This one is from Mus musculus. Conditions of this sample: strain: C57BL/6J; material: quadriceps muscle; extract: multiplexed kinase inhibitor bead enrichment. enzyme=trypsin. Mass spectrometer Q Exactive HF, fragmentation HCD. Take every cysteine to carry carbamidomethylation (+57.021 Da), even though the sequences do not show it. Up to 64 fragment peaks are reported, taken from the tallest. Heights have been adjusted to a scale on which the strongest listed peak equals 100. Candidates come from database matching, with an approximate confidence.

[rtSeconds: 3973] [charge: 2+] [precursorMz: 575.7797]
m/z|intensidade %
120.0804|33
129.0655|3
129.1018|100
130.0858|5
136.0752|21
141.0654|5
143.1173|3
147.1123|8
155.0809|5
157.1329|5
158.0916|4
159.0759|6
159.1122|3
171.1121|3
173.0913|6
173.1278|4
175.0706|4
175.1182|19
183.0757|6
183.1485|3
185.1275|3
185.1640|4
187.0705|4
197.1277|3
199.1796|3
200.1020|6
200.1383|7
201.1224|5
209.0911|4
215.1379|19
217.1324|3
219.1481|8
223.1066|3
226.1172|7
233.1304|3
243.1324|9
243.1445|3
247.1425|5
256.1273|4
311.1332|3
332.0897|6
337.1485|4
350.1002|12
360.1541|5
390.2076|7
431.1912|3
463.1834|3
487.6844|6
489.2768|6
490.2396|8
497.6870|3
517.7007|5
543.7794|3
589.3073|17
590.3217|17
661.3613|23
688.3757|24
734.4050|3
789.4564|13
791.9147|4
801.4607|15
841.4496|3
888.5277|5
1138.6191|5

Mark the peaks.
175.1182 y1; 490.2396 y3; 589.3073 y4; 688.3757 y5; 801.4607 y6; 350.1002 b3; 463.1834 b4; 158.0916 y1-NH3; 332.0897 b3-H2O; 175.0706 a2; 543.7794 precursor-CH4SO++

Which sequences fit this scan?
DSM[+15.9949]IVVWER
Posterior probability: 99%

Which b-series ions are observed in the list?
b3 and b4.

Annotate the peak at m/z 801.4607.
m/z 801.4607 represents y6, namely the last 6 residues (IVVWER), charge 1+.